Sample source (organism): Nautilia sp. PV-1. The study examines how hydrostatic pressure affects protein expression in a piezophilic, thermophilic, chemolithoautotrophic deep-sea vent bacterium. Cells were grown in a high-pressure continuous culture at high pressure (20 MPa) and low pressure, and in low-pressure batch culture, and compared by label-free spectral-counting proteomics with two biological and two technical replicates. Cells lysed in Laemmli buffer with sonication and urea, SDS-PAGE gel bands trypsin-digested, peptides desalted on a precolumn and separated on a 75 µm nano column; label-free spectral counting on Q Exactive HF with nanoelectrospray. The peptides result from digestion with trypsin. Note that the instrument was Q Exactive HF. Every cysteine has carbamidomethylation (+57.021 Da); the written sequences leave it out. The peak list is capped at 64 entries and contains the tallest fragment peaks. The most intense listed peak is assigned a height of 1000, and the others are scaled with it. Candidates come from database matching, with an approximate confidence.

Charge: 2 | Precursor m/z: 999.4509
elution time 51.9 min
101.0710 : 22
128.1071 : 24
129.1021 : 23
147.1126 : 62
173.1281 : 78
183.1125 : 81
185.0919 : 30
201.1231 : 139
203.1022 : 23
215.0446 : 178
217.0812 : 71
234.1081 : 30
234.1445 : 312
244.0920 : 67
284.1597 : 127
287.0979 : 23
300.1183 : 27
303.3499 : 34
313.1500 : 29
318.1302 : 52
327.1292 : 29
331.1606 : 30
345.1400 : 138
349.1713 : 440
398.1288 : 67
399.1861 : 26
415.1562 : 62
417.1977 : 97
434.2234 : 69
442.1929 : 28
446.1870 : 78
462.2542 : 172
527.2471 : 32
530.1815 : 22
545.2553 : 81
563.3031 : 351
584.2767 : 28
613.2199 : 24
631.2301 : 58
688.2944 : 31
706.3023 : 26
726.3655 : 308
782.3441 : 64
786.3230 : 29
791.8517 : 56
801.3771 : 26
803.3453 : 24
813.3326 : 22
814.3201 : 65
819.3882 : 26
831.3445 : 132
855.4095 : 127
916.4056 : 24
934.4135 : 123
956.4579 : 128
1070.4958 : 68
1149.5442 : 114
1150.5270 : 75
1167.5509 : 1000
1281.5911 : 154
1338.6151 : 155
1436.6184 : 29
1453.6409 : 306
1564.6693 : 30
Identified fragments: {"147.1126": "y1 +K", "234.1445": "y2 +S", "349.1713": "y3 +D", "462.2542": "y4 +I", "563.3031": "y5 +T", "726.3655": "y6 +Y", "855.4095": "y7 +E", "956.4579": "y8 +T", "1070.4958": "y9 +N", "1167.5509": "y10 +P", "584.2767": "y10(2+)", "1281.5911": "y11 +N", "1338.6151": "y12 +G", "1453.6409": "y13 +N(+0.98)", "201.1231": "b2 +VT", "417.1977": "b4 +TD", "545.2553": "b5 +Q", "831.3445": "b8 +N(+0.98)GN", "129.1021": "y1-H2O", "331.1606": "y3-H2O", "1149.5442": "y10-H2O", "1150.5270": "y10-NH3", "1436.6184": "y13-NH3", "1564.6693": "y14-NH3", "782.3441": "y14-H2O(2+)", "183.1125": "b2-H2O", "284.1597": "b3-H2O", "399.1861": "b4-H2O", "527.2471": "b5-H2O", "813.3326": "b8-H2O", "814.3201": "b8-NH3", "173.1281": "a2", "185.0919": "int. TT-H2O", "203.1022": "int. TT", "217.0812": "int. TD", "244.0920": "int. DQ", "287.0979": "int. N(+0.98)GN", "300.1183": "int. TTD-H2O", "313.1500": "int. PNT", "318.1302": "int. TTD", "327.1292": "int. TDQ-H2O", "345.1400": "int. TDQ", "415.1562": "int. QN(+0.98)GN", "442.1929": "int. PNTE", "446.1870": "int. TTDQ", "706.3023": "int. PNTEYT", "101.0710": "immonium Q"}
Top hit: VTTDQN(+0.98)GNPNTEYTIDSK
ID confidence: 99%
Theoretical neutral mass: 1996.8862 Da; Precursor error: +0.5 ppm; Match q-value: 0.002; Neutral mass: 1996.887 Da; Stretches of unproven order: V1-T2, T3-D4